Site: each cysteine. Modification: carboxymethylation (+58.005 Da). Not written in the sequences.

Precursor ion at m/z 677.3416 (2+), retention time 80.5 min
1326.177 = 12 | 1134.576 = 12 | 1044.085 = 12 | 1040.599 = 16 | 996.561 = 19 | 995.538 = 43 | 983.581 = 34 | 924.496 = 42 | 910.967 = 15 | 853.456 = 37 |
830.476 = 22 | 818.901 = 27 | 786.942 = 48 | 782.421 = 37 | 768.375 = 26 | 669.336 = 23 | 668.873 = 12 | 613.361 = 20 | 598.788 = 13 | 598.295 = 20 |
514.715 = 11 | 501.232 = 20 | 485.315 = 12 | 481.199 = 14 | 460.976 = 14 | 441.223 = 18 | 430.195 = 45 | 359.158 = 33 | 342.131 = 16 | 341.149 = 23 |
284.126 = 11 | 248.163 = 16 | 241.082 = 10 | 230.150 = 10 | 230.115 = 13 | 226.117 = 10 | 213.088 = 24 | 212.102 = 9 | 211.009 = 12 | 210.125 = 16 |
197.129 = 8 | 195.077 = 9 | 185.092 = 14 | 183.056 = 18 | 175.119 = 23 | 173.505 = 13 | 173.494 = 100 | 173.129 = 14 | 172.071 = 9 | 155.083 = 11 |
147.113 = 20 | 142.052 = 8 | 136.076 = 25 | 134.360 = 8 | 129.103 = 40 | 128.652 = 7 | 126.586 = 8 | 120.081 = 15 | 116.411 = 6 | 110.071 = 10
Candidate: [Formyl]-TTQAAAIIDHER [85%]; or other [15%]
Mods: formylation on the N-terminus; Chemical formula: C56H92N18O21; Theoretical neutral mass: 1352.6684 Da; Precursor error: +0.2 ppm; Bonds covered: 7 of 11; Protein match: Serine/threonine-protein kinase MRCK alpha (CDC42BPA, Q5VT25); Protein positions: 1229-1240; Organism: Homo sapiens; Observed mass: 1352.669 Da; Stretches of unproven order: T1-Q3, I8-D9, H10-E11
Identified fragments: 175.119 [y1], 441.223 [y3], 669.336 [y5], 782.421 [y6], 853.456 [y7], 924.496 [y8], 995.538 [y9], 359.158 [b3], 430.195 [b4], 501.232 [b5], 213.088 [b2-H2O], 341.149 [b3-H2O], 342.131 [b3-NH3], 110.071 [immonium H]

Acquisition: Sample from Homo sapiens. Protease for the digest: trypsin. Tandem mass spectra were obtained on Orbitrap Fusion.